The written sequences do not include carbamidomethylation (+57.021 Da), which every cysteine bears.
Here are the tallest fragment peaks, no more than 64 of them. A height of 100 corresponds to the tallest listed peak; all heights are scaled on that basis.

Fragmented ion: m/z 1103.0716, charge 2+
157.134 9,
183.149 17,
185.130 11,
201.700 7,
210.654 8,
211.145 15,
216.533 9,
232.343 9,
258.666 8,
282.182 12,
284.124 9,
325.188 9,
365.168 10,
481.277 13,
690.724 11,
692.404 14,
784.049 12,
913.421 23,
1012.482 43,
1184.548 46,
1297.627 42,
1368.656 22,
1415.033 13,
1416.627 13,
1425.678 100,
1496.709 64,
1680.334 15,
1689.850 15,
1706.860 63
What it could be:
1. ALLSNPLAGALGDVFNSFNER - probable, 90%
Mods: none
Monoisotopic mass: 2204.1226 Da
Source protein: Translocase of outer membrane 40 kDa subunit (FUG_LOCUS421448, A0A2H3HET7)
Residues: 13-33
Organism: Gibberella zeae
Peak labels: 1425.678 = y13+, 1496.709 = y14+, 1706.860 = y16+, 1184.548 = y10+, 1012.482 = y8+, 1297.627 = y11+, 913.421 = y7+, 1368.656 = y12+, 183.149 = internal-PL-CO, 211.145 = internal-PL, 1689.850 = y16-NH3+, 692.404 = b7-NH3+, 481.277 = b5-H2O+, 282.182 = internal-PLA, 185.130 = b2+, 157.134 = a2+, 325.188 = internal-NPL

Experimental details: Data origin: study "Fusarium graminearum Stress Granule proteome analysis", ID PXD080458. Material from Fusarium graminearum was analysed. Sample conditions: extract: stress granule-enriched fraction. Digestion protease: trypsin. The measurements were made on Q Exactive.